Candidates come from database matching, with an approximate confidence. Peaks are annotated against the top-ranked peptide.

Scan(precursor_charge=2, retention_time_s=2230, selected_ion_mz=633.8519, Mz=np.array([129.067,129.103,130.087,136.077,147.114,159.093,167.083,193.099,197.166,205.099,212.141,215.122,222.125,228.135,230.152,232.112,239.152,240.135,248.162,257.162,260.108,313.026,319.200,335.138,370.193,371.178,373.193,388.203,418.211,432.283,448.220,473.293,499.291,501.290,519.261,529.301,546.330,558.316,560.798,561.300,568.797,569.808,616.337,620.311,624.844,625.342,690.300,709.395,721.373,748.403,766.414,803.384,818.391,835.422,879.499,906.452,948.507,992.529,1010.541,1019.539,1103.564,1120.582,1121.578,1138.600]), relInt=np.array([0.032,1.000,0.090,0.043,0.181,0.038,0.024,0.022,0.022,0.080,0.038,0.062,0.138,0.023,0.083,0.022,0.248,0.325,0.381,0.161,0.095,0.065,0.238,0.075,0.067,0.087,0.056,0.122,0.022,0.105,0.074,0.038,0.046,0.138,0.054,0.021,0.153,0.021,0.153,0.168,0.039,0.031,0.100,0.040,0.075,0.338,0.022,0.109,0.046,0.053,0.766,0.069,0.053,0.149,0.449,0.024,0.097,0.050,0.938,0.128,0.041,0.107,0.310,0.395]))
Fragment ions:
  129.103 y1-H2O
  130.087 y1-NH3
  136.077 Imm-Y
  147.114 y1
  228.135 internal NL
  230.152 y2-H2O
  232.112 internal QM-CO
  239.152 b2-H2O
  240.135 b2-NH3
  248.162 y2
  257.162 b2
  260.108 internal QM
  319.200 y3
  335.138 internal GYN
  370.193 b3-H2O
  371.178 b3-NH3
  373.193 internal QMI
  388.203 b3
  418.211 b7^2
  432.283 y4
  448.220 internal IGYN
  473.293 a4
  501.290 b4
  529.301 y5-NH3
  546.330 y5
  558.316 b5
  560.798 b10^2
  561.300 b10^2 isotope
  569.808 y10^2
  624.844 precursor-H2O^2
  625.342 precursor-NH3^2
  709.395 y6
  721.373 b6
  748.403 y7-H2O
  766.414 y7
  818.391 b7-NH3
  835.422 b7
  879.499 y8
  948.507 b8
  992.529 y9-H2O
  1010.541 y9
  1019.539 b9
  1103.564 b10-NH3
  1120.582 b10
  1121.578 y10-NH3
  1138.600 y10
ID: KQMIGYNLATK (secure)
Modifications: none; Calculated monoisotopic mass: 1265.6802 Da; Precursor error: +7.1 ppm; Source protein: Succinate--CoA ligase [GDP-forming] subunit beta, mitochondrial (SUCLG2, Q96I99); Location: 118-128; Taxon: Homo sapiens

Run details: The sample originates from Homo sapiens. Note that fragmentation was by HCD.